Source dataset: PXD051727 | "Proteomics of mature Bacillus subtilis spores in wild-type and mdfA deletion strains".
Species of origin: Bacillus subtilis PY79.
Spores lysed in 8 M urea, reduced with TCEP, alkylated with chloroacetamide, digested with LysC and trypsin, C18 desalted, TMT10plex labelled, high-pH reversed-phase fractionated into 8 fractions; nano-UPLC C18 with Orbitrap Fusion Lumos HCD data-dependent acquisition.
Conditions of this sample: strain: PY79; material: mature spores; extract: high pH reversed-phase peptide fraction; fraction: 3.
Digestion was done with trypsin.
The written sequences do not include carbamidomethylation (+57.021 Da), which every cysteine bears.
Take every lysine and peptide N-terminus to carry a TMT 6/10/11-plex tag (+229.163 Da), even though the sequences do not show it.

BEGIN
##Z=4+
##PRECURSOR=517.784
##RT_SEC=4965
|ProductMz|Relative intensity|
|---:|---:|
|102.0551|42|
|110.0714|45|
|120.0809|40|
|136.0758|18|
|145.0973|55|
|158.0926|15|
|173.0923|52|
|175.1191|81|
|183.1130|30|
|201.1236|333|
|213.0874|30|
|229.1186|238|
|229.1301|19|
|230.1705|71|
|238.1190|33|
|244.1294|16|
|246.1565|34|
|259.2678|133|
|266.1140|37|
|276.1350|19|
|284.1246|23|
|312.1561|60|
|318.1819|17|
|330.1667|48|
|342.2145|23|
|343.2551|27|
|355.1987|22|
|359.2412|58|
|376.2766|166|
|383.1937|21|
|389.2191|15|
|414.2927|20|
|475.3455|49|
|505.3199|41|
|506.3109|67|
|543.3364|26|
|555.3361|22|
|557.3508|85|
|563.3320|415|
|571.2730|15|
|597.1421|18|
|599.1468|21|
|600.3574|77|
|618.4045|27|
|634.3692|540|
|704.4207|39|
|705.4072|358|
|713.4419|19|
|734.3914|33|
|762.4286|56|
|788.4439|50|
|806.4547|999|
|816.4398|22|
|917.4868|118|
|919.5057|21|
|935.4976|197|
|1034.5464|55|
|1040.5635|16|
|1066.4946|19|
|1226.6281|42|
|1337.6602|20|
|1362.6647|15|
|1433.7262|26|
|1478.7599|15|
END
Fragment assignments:
ion	m/z
y1	376.28
y2	475.35
y9	1226.63
b1	343.26
b2	414.29
b3	543.34
b4	600.36
b5	713.44
y10-H2O	1337.66
b11-H2O	1362.66
immonium E	102.06
tag ion	230.17
Top candidate: IAEGLEADVSQVNVK with a potassium ion in place of a proton (+37.956 Da) (unlocalised)
Probability: 40%
Alternatives: none close
Measured neutral mass: 2067.107 Da